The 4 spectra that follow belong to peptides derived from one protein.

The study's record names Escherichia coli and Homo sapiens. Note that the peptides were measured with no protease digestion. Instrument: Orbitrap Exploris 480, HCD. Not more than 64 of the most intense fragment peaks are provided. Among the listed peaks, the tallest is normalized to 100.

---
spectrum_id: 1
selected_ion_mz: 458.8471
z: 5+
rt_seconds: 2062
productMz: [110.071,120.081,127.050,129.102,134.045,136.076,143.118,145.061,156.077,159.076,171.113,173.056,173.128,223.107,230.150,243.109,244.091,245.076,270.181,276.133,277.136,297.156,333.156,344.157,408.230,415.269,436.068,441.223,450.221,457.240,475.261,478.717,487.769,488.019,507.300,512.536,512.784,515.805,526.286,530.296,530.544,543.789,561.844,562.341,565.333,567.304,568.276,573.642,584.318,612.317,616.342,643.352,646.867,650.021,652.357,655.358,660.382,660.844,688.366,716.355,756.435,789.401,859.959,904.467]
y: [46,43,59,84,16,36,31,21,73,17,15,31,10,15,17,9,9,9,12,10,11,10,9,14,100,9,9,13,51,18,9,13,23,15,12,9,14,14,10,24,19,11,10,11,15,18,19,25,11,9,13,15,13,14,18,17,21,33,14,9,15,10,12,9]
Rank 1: GDAVTKAAKQPHVGDYRQLVH 99%
Identified fragments:
408.230 y6++
156.077 y1
110.071 H immonium
136.076 Y immonium
660.844 y11++
173.056 b2
573.642 y15+++
145.061 a2
652.357 b13++
650.021 y17+++
616.342 y16+++
859.959 y15++
543.789 y9++
526.286 y13+++
244.091 b3
716.355 y12-NH3++
612.317 y10++

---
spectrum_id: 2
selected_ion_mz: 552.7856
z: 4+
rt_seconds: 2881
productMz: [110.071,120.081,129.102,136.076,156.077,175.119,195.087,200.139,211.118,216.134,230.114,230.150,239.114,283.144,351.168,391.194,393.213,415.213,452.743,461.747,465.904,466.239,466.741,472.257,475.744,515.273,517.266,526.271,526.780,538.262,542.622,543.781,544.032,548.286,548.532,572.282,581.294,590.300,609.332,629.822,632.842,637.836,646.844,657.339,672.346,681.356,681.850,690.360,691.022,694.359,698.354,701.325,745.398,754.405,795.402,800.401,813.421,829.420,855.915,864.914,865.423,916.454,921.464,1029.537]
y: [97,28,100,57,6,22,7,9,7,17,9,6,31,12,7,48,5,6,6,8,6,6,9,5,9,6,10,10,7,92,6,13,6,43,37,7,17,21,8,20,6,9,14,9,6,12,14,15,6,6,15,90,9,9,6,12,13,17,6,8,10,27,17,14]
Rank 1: HTKLEGFHTQISKYFSER 99%
Identified fragments:
110.071 H immonium
538.262 y4
701.325 y5
136.076 Y immonium
391.194 y3
548.286 parent-H2O++++
548.532 parent-NH3++++
239.114 b2
120.081 F immonium
916.454 y7
175.119 y1
590.300 b10++
629.822 y10++
216.134 int(SK)
921.464 y15++
581.294 b10-H2O++
829.420 y6
698.354 y11++
690.360 b12++
646.844 b11++
1029.537 y8
681.850 b12-NH3++
813.421 b7
681.356 b12-H2O++
800.401 y13++
526.271 b9++
865.423 y14++ isotope
517.266 b9-H2O++
230.114 int(TQ)
754.405 b13++
475.744 b8++
657.339 y16+++
745.398 b13-H2O++
466.741 b8-H2O++
637.836 b11-H2O++
609.332 b5
864.914 y14++
211.118 a2
351.168 y5++
415.213 y6++
230.150 int(TK)
515.273 y8++
855.915 y14-H2O++
691.022 y17+++
466.239 y11+++ isotope
465.904 y11+++

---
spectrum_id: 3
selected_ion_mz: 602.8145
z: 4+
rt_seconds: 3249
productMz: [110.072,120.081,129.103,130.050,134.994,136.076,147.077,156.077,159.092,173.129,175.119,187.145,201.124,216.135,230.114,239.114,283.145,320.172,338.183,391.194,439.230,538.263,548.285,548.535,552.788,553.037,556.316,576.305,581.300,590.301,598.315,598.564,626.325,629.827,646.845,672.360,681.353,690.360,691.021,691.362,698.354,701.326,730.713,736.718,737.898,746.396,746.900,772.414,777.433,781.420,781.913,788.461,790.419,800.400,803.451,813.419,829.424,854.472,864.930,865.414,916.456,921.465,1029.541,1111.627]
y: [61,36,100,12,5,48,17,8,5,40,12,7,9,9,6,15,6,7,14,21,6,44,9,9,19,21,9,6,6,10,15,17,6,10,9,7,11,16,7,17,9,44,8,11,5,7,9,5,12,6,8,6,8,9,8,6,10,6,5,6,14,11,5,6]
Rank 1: SLHTKLEGFHTQISKYFSER 99%
Identified fragments:
110.072 H immonium
136.076 Y immonium
701.326 y5
538.263 y4
173.129 a2
120.081 F immonium
391.194 y3
553.037 y18++++ isotope
552.788 y18++++
598.564 parent-NH3++++
691.362 y17+++ isotope
690.360 b12++
598.315 parent-H2O++++
239.114 int(HT)
916.456 y7
338.183 b3
175.119 y1
681.353 b12-H2O++
921.465 y15++
736.718 y18+++
829.424 y6
629.827 y10++
746.900 b13++
201.124 b2
800.400 y13++
216.135 int(SK)
698.354 y11++
781.913 b14-NH3++
790.419 b14++
320.172 b3-H2O
691.021 y17+++
854.472 b15++
781.420 b14-H2O++
230.114 int(TQ)
439.230 b4
626.325 b11++
864.930 y14++
1029.541 y8
737.898 b13-H2O++

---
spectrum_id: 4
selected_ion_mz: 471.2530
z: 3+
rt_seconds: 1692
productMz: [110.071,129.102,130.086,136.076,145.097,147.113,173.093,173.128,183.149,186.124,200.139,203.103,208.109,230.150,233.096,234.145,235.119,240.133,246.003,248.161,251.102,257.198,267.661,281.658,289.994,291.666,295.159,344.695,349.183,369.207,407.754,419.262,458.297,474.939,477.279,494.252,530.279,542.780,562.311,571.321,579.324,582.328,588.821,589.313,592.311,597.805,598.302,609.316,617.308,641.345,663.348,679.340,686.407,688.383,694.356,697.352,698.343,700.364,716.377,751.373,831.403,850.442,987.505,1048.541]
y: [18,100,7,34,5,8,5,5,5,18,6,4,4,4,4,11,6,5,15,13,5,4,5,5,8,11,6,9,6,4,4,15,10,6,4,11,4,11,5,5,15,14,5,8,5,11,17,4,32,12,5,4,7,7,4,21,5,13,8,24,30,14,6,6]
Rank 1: AKQPHVGDYRQL 99%
Identified fragments:
136.076 Y immonium
751.373 y6
110.071 H immonium
598.302 y10-NH3++
579.324 y4
850.442 y7
542.780 y9++
597.805 y10-H2O++
494.252 y8++
987.505 y8
200.139 b2
281.658 b5++
562.311 b5
694.356 y5
Probable second peptide in the scan: MERLSVDYGKKS, 3+, precursor 471.58. Ions: y2 234.145, y4 419.262, b4 530.279, y5 582.328, b5 617.308, y6 697.352, b6 716.377, b7 831.403

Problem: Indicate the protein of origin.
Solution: Proteasome activator complex subunit 1 (PSME1, Q06323, Homo sapiens).

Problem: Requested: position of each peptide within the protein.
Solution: SLHTKLEGFHTQISKYFSER (162-181), HTKLEGFHTQISKYFSER (164-181), GDAVTKAAKQPHVGDYRQLVH (182-202), AKQPHVGDYRQL (189-200).

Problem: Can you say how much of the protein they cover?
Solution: In residues: 41 of 249, or 16%.